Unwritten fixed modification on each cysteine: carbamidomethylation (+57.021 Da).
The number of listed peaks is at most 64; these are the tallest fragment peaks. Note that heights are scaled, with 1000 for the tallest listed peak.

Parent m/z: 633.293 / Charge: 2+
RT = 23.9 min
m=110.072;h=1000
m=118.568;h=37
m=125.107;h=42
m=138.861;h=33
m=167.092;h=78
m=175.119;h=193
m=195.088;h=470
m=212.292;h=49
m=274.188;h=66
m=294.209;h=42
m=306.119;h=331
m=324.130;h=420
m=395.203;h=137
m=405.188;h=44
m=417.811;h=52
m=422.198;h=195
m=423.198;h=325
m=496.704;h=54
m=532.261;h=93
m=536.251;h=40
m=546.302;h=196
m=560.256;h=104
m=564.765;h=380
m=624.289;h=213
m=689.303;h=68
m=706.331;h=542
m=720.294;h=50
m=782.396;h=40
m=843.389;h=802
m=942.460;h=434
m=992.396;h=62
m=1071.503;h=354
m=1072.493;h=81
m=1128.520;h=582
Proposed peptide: HGEVHCGTNVR (confidence 0.99)
Monoisotopic mass: 1264.5731 Da | Cleavages seen: 8 of 10 | Source protein: Protein-arginine deiminase type-4 (PADI4, Q9UM07) | Position in protein: 640-650 | Protein's organism: Homo sapiens | Order not shown by the fragments: G7-N9
Peaks accounted for: 110.072 imm H, 167.092 a2, 175.119 y1, 195.088 b2, 274.188 y2, 306.119 b3-H2O, 324.130 b3, 395.203 a4, 405.188 b4-H2O, 422.198 y7^2, 423.198 b4, 496.704 b9^2, 532.261 a5, 536.251 y9^2, 546.302 y5, 560.256 b5, 564.765 y10^2, 624.289 precursor-H2O^2, 689.303 y6-NH3, 706.331 y6, 720.294 b6, 843.389 y7, 942.460 y8, 992.396 b9, 1071.503 y9, 1128.520 y10

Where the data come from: The peptides result from digestion with trypsin. Fragmentation by HCD; spectra measured on Q Exactive.